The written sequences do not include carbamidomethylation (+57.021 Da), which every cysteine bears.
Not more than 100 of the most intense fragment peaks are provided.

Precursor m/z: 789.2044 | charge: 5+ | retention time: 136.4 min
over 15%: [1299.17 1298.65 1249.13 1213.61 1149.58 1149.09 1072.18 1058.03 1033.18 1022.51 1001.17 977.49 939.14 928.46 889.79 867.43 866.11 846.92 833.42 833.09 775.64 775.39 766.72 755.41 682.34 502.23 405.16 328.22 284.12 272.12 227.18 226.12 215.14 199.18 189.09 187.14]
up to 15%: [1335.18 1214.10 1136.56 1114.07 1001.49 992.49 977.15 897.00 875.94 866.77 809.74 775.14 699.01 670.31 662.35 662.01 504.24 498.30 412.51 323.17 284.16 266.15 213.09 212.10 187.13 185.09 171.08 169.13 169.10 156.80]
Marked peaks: y(5)+ 682.34; y(8)+ 1022.51; y(9)+ 1136.56; y(14)++ 846.92; y(15)++ 928.46; y(16)++ 992.49; y(16)+++ 662.01; y(19)++ 1149.09; y(20)++ 1213.61; y(21)++ 1249.13; y(21)+++ 833.09; y(22)++ 1298.65; y(22)+++ 866.11; y(23)+++ 889.79; y(25)+++ 977.15; y(27)+++ 1033.18; b(2)+ 215.14; b(3)+ 328.22; a(2)+ 187.14; internal PA 169.10; internal ST-H2O 171.08; internal DP-CO 185.09; internal ST 189.09; internal IL-CO 199.18; internal NP 212.10; internal DP 213.09; internal IL 227.18; internal AEA 272.12; internal DPA 284.12; internal STTD 405.16; internal PADFA 502.23; y(21)+++ 13C 833.42; y(25)+++ 13C 977.49
Rank 1: TILLSTTDPADFAVAEALEKYGLEKENPKDYCIAR (prob. 90%)
PTMs: only the fixed ones | Share of listed intensity explained: 62% | Bond coverage: 15 of 34 | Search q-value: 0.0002 | Source protein: Afadin (AFDN, P55196) | Protein positions: 265-299 | Protein's organism: Homo sapiens | Observed mass: 3940.986 Da | Order not shown by the fragments: T1-I2, L4-D8, P9-A10, D11-F12, A17-E19, G22-E26, P28-D30, Y31-R35

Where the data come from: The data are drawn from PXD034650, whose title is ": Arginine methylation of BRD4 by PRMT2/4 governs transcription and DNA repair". Sample source (organism): Homo sapiens. The study asks how PRMT2/4-mediated arginine methylation regulates BRD4 in transcription and DNA repair. Myc-BRD4 expressed in HEK293T cells was immunoprecipitated, gel-separated and digested to map arginine methylation sites by LC-MS/MS. The sample: strain: HEK293T; material: Myc-BRD4 immunoprecipitate gel band; genotype: overexpression of Myc-BRD4. Digest: trypsin. Mass spectrometer Orbitrap Fusion Lumos, fragmentation HCD.